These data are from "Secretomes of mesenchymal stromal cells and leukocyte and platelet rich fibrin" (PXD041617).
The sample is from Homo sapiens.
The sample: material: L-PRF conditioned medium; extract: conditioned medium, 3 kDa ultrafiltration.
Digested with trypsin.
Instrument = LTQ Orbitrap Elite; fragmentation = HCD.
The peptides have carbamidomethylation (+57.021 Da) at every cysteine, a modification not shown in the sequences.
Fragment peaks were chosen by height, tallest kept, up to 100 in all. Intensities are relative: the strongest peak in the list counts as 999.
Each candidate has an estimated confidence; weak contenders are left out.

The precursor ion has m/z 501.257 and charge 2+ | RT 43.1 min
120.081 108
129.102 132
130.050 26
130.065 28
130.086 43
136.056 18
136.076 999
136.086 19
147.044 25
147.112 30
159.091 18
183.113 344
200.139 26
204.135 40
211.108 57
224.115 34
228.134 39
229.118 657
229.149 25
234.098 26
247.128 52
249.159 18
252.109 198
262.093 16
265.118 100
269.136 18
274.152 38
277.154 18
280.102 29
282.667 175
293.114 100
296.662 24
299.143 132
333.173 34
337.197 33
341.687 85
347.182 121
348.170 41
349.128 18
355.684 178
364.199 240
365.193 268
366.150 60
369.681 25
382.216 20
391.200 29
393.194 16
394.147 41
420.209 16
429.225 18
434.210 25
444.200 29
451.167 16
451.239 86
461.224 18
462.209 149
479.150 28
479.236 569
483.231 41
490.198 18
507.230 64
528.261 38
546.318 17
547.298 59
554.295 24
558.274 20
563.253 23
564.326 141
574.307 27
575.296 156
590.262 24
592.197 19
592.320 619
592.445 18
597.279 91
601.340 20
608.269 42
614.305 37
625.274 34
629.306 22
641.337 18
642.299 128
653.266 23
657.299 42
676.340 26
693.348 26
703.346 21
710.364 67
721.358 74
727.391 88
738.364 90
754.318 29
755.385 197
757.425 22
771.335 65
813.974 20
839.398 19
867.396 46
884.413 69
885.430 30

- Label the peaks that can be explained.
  {"immonium Y": 136.076, "a2": 200.139, "b2-NH3": 211.108, "NH-CO internal": 224.115, "b2": 228.134, "y2-H2O": 229.118, "y2": 247.128, "LY-CO internal": 249.159, "NH internal": 252.109, "YE-CO internal": 265.118, "LY internal": 277.154, "YE internal": 293.114, "b5 2+": 296.662, "a3": 337.197, "b3-H2O": 347.182, "b3-NH3": 348.170, "b3": 365.193, "NHN internal": 366.150, "b6-NH3 2+": 369.681, "NLY internal": 391.200, "a4": 451.239, "b4-H2O": 461.224, "b4-NH3": 462.209, "b4": 479.236, "a5": 564.326, "b5-H2O": 574.307, "b5-NH3": 575.296, "b5": 592.320, "a6": 727.391, "b6-NH3": 738.364, "b6": 755.385, "b7-NH3": 867.396}

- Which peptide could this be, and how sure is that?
  LNHNLYEV
Reliability: 98%

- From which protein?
  Bridging integrator 2 (BIN2, Q9UBW5), residues 227 to 234.

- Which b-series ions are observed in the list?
  b2, b3, b4, b5 and b6.

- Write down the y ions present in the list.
  y2.

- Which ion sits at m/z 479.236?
  m/z 479.236 is identified as b4, representing the first 4 residues (LNHN), charge 1+.